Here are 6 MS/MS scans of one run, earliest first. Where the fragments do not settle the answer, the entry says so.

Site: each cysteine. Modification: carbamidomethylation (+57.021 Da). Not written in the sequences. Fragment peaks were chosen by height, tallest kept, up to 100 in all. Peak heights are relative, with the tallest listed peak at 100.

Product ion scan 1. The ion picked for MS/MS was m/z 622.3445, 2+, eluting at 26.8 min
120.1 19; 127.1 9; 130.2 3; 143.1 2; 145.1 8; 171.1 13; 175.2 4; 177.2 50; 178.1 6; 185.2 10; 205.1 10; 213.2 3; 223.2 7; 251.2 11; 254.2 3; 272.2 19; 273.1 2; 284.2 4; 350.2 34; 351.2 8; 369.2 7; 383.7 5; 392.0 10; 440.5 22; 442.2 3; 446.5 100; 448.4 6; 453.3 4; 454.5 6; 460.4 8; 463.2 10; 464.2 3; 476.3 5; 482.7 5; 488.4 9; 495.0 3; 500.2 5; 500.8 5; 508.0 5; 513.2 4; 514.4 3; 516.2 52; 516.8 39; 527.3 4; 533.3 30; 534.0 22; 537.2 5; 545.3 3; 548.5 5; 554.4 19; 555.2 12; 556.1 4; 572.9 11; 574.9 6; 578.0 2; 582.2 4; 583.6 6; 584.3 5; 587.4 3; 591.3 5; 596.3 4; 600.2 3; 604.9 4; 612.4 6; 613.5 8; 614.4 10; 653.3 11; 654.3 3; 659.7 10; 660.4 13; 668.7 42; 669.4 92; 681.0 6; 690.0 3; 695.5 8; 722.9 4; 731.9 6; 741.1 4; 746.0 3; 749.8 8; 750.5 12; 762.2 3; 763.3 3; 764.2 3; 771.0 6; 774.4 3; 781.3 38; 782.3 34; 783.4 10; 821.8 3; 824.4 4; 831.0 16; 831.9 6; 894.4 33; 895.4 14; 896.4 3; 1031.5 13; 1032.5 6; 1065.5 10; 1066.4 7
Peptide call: VIHIQAENGPR(+10) (confident, 99%)
Theoretical neutral mass: 1242.6708 Da; Matched intensity: 23%; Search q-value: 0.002; Taxon: Sus scrofa
Peak labels: 453.3 (y4), 582.2 (y5), 653.3 (y6), 781.3 (y7), 894.4 (y8), 1031.5 (y9), 516.2 (y9++), 572.9 (y10++), 213.2 (b2), 350.2 (b3), 463.2 (b4), 591.3 (b5), 774.4 (b7-NH3), 185.2 (y1 or a2), 351.2 (b3 13C), 464.2 (b4 13C), 654.3 (y6 13C), 895.4 (y8 13C), 1032.5 (y9 13C)

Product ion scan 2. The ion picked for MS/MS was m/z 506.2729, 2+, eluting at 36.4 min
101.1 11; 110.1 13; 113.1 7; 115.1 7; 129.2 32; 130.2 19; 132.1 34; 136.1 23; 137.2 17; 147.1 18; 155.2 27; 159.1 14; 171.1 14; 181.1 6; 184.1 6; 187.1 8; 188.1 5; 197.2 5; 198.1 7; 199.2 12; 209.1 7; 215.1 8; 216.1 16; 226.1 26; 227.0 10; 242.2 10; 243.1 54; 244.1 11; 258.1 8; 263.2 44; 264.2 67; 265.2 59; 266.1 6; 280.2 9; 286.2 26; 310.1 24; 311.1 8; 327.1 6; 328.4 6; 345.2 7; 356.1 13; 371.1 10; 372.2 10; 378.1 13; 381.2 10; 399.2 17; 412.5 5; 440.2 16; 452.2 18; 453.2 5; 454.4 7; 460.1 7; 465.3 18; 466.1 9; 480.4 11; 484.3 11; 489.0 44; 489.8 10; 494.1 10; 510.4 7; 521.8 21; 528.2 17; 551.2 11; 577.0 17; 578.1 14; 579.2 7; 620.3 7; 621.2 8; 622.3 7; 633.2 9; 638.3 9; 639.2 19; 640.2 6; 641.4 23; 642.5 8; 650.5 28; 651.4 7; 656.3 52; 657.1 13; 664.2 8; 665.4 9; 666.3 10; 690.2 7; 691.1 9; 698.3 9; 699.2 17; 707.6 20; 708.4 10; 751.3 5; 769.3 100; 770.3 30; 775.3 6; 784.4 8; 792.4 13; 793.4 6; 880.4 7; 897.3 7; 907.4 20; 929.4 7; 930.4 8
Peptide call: NQLQEIMK(+8) (confident, 99%)
Theoretical neutral mass: 1010.5310 Da; Matched intensity: 27%; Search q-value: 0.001
Peak labels: 155.2 (y1), 286.2 (y2), 399.2 (y3), 528.2 (y4), 656.3 (y5), 769.3 (y6), 243.1 (b2), 356.1 (b3), 484.3 (b4), 381.2 (y3-H2O), 510.4 (y4-H2O), 751.3 (y6-H2O), 880.4 (y7-NH3), 226.1 (b2-NH3), 215.1 (a2), 657.1 (y5 13C), 770.3 (y6 13C)

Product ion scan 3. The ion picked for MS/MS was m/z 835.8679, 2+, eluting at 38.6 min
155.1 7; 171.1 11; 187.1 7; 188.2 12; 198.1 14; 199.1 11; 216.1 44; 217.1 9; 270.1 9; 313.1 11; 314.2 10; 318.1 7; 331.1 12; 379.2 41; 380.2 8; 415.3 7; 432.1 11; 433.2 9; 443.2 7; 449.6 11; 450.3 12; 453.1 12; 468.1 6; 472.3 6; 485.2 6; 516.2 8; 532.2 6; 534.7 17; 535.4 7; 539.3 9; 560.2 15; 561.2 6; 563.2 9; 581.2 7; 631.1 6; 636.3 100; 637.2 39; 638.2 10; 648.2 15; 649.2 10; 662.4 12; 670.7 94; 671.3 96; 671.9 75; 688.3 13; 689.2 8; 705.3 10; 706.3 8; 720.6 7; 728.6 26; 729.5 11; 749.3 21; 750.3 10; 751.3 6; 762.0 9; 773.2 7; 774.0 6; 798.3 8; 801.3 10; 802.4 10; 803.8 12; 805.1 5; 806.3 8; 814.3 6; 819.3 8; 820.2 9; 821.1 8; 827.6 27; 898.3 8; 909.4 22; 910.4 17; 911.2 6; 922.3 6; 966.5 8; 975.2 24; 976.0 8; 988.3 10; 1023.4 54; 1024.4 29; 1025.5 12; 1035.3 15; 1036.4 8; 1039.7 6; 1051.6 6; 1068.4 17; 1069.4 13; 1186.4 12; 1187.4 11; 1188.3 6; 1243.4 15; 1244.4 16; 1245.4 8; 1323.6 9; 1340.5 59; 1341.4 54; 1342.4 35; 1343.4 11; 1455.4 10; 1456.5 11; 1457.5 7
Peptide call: NTDPGYNCLPCPPR(+10) (confident, 99%)
Theoretical neutral mass: 1669.7216 Da; Matched intensity: 46%; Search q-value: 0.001
Peak labels: 379.2 (y3), 539.3 (y4), 636.3 (y5), 749.3 (y6), 909.4 (y7), 1023.4 (y8), 1186.4 (y9), 1243.4 (y10), 1340.5 (y11), 671.3 (y11++), 1455.4 (y12), 216.1 (b2), 331.1 (b3), 485.2 (b5), 648.2 (b6), 922.3 (b8), 1035.3 (b9), 198.1 (b2-H2O), 468.1 (b5-NH3), 631.1 (b6-NH3), 188.2 (a2), 380.2 (y3 13C), 637.2 (y5 13C), 750.3 (y6 13C), 1024.4 (y8 13C), 1036.4 (b9 13C), 1187.4 (y9 13C), 1341.4 (y11 13C), 1456.5 (y12 13C)

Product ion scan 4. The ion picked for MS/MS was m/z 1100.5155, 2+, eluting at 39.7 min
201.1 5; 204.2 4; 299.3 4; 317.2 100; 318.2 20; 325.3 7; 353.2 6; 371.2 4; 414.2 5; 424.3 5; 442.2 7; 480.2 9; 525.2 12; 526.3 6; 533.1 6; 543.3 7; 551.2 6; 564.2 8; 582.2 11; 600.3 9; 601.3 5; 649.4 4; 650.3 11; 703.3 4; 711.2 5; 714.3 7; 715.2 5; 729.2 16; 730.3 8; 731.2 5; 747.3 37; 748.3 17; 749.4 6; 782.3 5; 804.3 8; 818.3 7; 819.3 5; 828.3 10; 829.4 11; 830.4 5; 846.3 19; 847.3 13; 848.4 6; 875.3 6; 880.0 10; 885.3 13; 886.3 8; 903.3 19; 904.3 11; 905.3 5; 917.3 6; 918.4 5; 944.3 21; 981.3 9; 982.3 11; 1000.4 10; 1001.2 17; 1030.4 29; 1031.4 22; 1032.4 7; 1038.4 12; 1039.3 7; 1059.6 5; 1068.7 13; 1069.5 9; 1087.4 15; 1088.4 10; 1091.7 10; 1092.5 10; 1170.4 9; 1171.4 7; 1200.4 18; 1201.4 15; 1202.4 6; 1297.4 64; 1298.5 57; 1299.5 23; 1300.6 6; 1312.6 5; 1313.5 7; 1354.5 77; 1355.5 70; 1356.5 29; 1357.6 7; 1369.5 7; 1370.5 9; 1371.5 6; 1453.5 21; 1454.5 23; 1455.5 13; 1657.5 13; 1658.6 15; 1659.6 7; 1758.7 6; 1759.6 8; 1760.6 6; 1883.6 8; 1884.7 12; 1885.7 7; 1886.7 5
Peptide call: EALGATGM(ox)VGPP(ox)GP(ox)P(ox)GPP(ox)GYP(ox)GK (leaning, 70%)
Peak labels: 204.2 (y2), 317.2 (y3), 480.2 (y4), 650.3 (y6), 747.3 (y7), 804.3 (y8), 917.3 (y9), 1030.4 (y10), 1087.4 (y11), 1200.4 (y12), 1297.4 (y13), 649.4 (y13++), 1354.5 (y14), 1657.5 (y17), 829.4 (y17++), 1758.7 (y18), 880.0 (y18++), 944.3 (y20++), 201.1 (b2), 371.2 (b4), 442.2 (b5), 543.3 (b6), 600.3 (b7), 846.3 (b9), 903.3 (b10), 1000.4 (b11), 1170.4 (b13), 1883.6 (b20), 353.2 (b4-H2O), 525.2 (b6-H2O), 582.2 (b7-H2O), 828.3 (b9-H2O), 885.3 (b10-H2O), 982.3 (b11-H2O), 414.2 (a5), 818.3 (a9), 875.3 (a10), 729.2 (b8-H2O or y7-H2O), 1453.5 (b16 or y15), 1091.7 (precursor-H2O++), 748.3 (y7 13C), 904.3 (b10 13C), 1031.4 (y10 13C), 1088.4 (y11 13C), 1171.4 (b13 13C), 1201.4 (y12 13C), 1298.5 (y13 13C), 1355.5 (y14 13C), 1658.6 (y17 13C), 1884.7 (b20 13C)

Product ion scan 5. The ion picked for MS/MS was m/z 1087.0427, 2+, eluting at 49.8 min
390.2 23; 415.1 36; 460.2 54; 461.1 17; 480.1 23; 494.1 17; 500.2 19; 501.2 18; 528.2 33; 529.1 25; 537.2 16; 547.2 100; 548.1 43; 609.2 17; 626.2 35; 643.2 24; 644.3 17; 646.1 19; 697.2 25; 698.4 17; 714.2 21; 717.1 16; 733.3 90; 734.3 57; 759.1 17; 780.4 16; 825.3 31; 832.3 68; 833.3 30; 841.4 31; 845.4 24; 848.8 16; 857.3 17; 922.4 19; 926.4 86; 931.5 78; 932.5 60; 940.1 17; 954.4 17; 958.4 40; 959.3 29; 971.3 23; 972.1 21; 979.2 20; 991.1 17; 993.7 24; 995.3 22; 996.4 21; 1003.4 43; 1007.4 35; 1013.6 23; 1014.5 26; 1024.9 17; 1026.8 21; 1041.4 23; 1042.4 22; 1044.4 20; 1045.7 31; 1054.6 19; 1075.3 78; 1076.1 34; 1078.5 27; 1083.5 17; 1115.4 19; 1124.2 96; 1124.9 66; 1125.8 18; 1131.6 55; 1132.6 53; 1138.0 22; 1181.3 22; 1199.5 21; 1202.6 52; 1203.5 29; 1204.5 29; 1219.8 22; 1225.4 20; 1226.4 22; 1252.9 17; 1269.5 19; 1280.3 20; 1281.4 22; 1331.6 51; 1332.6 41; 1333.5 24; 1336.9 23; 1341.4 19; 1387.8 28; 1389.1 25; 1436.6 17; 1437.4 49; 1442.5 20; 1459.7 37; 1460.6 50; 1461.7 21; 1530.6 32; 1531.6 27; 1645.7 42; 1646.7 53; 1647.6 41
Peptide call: AN(deam)NNIDAQEASIVVSVSPSTR (tentative, 50%); ANN(deam)NIDAQEASIVVSVSPSTR (doubtful, 30%); ANNN(deam)IDAQEASIVVSVSPSTR (doubtful, 20%)
Peak labels, taking the likeliest candidate: 460.2 (y4), 547.2 (y5), 646.1 (y6), 733.3 (y7), 832.3 (y8), 931.5 (y9), 1044.4 (y10), 1131.6 (y11), 1202.6 (y12), 1331.6 (y13), 1459.7 (y14), 1530.6 (y15), 1645.7 (y16), 415.1 (b4), 528.2 (b5), 643.2 (b6), 714.2 (b7), 971.3 (b9), 626.2 (b6-NH3), 697.2 (b7-NH3), 825.3 (b8-NH3), 954.4 (b9-NH3), 1225.4 (b12-NH3), 500.2 (a5), 461.1 (y4 13C), 548.1 (y5 13C), 833.3 (y8 13C), 932.5 (y9 13C), 1203.5 (y12 13C), 1332.6 (y13 13C), 1531.6 (y15 13C), 1646.7 (y16 13C)

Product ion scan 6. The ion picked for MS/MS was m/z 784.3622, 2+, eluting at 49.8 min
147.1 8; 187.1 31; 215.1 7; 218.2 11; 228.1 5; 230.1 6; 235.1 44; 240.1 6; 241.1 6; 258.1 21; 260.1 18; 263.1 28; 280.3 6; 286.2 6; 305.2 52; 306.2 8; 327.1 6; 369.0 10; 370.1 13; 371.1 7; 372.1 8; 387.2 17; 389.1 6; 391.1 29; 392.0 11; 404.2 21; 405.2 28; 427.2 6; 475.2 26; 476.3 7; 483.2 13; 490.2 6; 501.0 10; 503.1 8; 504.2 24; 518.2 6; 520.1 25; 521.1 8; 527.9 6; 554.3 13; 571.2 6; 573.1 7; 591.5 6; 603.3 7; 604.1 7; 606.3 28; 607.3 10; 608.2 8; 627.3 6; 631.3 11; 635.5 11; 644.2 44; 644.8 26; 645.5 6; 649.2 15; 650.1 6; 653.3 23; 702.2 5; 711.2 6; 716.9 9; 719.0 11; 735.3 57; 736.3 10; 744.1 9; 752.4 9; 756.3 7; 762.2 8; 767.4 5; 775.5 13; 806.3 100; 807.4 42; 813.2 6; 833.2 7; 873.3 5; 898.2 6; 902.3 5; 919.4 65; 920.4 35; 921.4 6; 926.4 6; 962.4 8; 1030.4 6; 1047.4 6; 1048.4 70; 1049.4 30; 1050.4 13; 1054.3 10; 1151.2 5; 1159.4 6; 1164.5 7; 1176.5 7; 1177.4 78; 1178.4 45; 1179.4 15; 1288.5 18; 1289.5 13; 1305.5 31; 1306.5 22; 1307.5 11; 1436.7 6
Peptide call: MMQEQ(deam)LAEMAVSAK (fairly confident, 95%)
Theoretical neutral mass: 1566.7092 Da; Matched intensity: 67%; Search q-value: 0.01; Taxon: Sus scrofa
Peak labels: 147.1 (y1), 218.2 (y2), 305.2 (y3), 404.2 (y4), 475.2 (y5), 606.3 (y6), 735.3 (y7), 806.3 (y8), 919.4 (y9), 1048.4 (y10), 1177.4 (y11), 1305.5 (y12), 653.3 (y12++), 1436.7 (y13), 719.0 (y13++), 263.1 (b2), 391.1 (b3), 520.1 (b4), 649.2 (b5), 762.2 (b6), 833.2 (b7), 962.4 (b8), 1164.5 (b10), 387.2 (y4-NH3), 902.3 (y9-NH3), 1030.4 (y10-H2O), 1159.4 (y11-H2O), 1288.5 (y12-NH3), 644.2 (y12-H2O++), 503.1 (b4-NH3), 235.1 (a2), 775.5 (precursor-H2O++), 476.3 (y5 13C), 521.1 (b4 13C), 607.3 (y6 13C), 650.1 (b5 13C), 736.3 (y7 13C), 807.4 (y8 13C), 920.4 (y9 13C), 1049.4 (y10 13C), 1178.4 (y11 13C), 1289.5 (y12-NH3 13C), 1306.5 (y12 13C)

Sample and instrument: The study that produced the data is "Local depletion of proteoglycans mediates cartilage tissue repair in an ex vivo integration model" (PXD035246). This sample is of Sus scrofa domesticus origin. The sample: material: articular cartilage explant; medium: SILAC DMEM with 10% dialyzed FBS, heavy arginine and lysine. The proteins were cleaved with trypsin. Spectra were recorded on Orbitrap Fusion Lumos using HCD fragmentation. MS2 resolution: low (0.5 m/z tolerance).